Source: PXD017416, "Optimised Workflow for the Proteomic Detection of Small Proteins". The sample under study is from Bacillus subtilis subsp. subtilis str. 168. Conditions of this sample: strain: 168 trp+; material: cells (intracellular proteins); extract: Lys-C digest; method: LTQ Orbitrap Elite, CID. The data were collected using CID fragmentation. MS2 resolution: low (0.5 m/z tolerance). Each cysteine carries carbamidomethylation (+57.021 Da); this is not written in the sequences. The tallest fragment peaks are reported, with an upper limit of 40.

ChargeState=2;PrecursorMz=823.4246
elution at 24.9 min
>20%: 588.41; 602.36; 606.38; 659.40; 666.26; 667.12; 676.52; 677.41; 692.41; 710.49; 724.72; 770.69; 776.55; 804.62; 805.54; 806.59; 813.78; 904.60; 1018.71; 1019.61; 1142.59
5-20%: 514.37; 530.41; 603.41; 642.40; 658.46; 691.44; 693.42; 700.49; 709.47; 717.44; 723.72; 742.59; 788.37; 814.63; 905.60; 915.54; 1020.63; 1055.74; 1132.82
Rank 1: VVDEAIN[+0.9840]QVSSQ[+0.9840]RAK
Probability correct: 75%
Could also be: VVDEAINQ[+0.9840]VSSQ[+0.9840]RAK (15%); VVDEAIN[+0.9840]Q[+0.9840]VSSQRAK (5%)
Protein's organism: Bacillus subtilis
Neutral mass: 1644.835 Da
Peak labels (first sequence): {"677.41": "y6", "776.55": "y7", "904.60": "y8", "1019.61": "y9", "1132.82": "y10", "602.36": "y11++", "514.37": "b5", "742.59": "b7", "659.40": "y6-H2O", "905.60": "y8 iso1", "1020.63": "y9 iso1"}